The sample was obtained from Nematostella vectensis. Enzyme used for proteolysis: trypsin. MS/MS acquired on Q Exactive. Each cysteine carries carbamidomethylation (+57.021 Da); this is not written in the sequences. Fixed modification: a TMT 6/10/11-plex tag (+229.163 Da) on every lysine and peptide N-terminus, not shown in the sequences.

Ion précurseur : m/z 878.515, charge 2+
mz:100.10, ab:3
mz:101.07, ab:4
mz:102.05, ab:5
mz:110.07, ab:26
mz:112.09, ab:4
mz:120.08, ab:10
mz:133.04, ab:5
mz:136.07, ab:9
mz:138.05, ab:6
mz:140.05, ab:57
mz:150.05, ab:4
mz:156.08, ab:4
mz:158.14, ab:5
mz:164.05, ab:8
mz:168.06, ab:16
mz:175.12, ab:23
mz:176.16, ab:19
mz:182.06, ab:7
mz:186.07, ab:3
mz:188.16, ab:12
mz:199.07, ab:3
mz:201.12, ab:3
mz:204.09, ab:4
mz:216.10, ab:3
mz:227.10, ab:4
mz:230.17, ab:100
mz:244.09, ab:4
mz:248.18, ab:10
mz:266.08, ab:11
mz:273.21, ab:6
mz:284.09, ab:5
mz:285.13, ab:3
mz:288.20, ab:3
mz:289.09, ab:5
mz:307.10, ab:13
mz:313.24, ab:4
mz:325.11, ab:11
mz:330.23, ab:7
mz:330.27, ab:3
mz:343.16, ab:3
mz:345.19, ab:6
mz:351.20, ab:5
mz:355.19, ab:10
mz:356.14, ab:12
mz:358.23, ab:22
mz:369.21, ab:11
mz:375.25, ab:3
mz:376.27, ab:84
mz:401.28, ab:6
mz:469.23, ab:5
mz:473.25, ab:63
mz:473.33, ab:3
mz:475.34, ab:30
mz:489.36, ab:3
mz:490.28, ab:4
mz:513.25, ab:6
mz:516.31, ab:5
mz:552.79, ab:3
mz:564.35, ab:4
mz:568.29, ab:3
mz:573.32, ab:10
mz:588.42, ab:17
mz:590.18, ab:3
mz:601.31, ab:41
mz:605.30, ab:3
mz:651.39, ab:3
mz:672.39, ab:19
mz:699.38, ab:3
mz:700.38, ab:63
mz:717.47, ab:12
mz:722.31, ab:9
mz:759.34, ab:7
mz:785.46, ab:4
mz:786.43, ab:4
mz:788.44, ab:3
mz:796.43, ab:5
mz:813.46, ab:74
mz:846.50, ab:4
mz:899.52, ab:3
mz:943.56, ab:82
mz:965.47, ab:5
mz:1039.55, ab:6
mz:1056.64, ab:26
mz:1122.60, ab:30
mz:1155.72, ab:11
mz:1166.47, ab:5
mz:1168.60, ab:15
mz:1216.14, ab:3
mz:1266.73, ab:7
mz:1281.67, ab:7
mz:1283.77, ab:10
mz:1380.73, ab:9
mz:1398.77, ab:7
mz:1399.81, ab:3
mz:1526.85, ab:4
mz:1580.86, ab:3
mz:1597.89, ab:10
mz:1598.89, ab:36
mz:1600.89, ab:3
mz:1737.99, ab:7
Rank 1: QDQVLPEELVK
Probability: 0.99
Other possibilities: none found
Modified residues: only the fixed ones | Share of listed intensity explained: 58% | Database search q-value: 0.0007 | Measured neutral mass: 1755.015 Da | Stretches of unproven order: none
Interpreted peaks:
* 376.27 = y1+
* 475.34 = y2+
* 588.42 = y3+
* 717.47 = y4+
* 846.50 = y5+
* 943.56 = y6+
* 1056.64 = y7+
* 1155.72 = y8+
* 1283.77 = y9+
* 358.23 = b1+
* 473.25 = b2+
* 601.31 = b3+
* 700.38 = b4+
* 813.46 = b5+
* 1039.55 = b7+
* 1168.60 = b8+
* 796.43 = b5-NH3+
* 330.23 = a1+
* 573.32 = a3+
* 672.39 = a4+
* 785.46 = a5+
* 216.10 = DQ-CO internal
* 227.10 = PE internal
* 244.09 = DQ internal
* 343.16 = DQV internal
* 356.14 = PEE internal
* 469.23 = LPEE internal
* 568.29 = PEELV internal
* 101.07 = Q immonium
* 102.05 = E immonium
* 230.17 = whole tag